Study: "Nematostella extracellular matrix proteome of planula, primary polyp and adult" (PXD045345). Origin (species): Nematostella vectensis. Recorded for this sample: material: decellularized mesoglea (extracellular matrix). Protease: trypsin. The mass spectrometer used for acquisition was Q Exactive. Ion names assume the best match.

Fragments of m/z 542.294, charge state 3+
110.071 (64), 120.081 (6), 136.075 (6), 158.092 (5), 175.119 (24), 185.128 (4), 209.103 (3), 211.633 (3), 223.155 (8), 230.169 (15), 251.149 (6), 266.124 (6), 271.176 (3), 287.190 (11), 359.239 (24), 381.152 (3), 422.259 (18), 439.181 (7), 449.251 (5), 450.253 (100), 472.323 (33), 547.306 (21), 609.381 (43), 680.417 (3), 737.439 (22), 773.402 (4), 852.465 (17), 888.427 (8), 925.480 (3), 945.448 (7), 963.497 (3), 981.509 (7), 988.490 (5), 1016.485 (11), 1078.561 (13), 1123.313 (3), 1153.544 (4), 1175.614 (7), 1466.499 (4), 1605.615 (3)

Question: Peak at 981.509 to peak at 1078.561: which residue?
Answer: It works out to 97.052, which fits proline (P) (residue mass 97.053).

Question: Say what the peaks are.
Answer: y1 (175.119) | y3 (359.239) | y4 (472.323) | y5 (609.381) | y6 (680.417) | y7 (737.439) | y8 (852.465) | y9 (981.509) | y10 (1078.561) | y11 (1175.614) | b1 (287.190) | b2 (450.253) | b3 (547.306) | b5 (773.402) | b6 (888.427) | b7 (945.448) | b8 (1016.485) | b9 (1153.544) | y1-NH3 (158.092) | y2-NH3 (271.176) | y9-H2O (963.497) | a2 (422.259) | a8 (988.490) | int. IA (185.128) | int. AH (209.103) | int. HI-CO (223.155) | int. HI (251.149) | int. GAH (266.124) | int. DGAH (381.152) | int. PPED (439.181) | imm. H (110.071) | imm. Y (136.075) | intact tag (230.169)

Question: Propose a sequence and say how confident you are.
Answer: (tmt)-GYPPEDGAHIALR
Confidence: 99%
Not ruled out: n/a

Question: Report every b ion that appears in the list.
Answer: b1, b2, b3, b5, b6, b7, b8 and b9.

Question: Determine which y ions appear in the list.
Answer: y1, y3, y4, y5, y6, y7, y8, y9, y10 and y11.

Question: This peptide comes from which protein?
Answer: Protein GDAP2 homolog (gdap2, A7T167), residues 173 to 185.

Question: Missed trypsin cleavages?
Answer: Count: 0.